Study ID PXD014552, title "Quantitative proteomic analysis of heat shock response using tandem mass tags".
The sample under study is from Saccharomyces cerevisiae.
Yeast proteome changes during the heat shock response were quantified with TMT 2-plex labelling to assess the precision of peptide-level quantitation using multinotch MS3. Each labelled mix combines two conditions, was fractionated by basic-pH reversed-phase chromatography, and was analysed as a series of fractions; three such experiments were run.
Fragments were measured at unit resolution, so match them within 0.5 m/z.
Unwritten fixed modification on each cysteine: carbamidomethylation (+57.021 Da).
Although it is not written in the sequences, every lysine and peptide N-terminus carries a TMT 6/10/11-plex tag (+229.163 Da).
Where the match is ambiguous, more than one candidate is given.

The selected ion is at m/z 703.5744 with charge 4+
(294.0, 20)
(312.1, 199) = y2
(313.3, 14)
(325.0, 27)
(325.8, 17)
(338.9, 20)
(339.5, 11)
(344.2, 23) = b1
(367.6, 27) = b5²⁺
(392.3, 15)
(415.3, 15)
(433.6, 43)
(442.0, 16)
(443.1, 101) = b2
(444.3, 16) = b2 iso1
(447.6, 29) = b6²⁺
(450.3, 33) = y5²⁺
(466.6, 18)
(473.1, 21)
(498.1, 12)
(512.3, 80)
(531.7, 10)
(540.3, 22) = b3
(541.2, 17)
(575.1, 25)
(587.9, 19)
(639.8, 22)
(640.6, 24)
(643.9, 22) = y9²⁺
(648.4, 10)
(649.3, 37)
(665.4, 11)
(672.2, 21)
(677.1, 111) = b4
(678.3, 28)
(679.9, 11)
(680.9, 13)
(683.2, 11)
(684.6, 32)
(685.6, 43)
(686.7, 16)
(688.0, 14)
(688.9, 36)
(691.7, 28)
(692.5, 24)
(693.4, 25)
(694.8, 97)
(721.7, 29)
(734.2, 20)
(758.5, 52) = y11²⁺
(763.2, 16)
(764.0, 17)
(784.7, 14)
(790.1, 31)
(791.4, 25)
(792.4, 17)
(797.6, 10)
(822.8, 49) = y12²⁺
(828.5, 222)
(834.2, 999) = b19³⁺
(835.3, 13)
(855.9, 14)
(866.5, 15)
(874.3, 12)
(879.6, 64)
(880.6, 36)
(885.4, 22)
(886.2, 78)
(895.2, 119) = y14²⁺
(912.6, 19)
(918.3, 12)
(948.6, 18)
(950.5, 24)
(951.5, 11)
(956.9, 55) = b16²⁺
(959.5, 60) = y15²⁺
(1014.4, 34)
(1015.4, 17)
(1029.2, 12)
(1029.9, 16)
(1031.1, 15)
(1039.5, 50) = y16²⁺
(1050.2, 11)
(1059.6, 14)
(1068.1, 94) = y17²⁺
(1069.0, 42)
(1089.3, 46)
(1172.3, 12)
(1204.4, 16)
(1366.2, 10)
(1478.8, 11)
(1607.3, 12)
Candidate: NVPHGCEGSEDNGQSDDKDHR [very strong, 99%]
Modifications: only the fixed ones
Formula: C106[13C]8H177N35[15N]2O44S
Theoretical neutral mass: 2810.2680 Da
Mass error: +0.2 ppm
Cleavages seen: 12 of 20
Protein: Zinc-regulated transporter 3 (ZRT3, P34240)
Residues: 225-245
Taxon: Saccharomyces cerevisiae
Observed mass: 2810.268 Da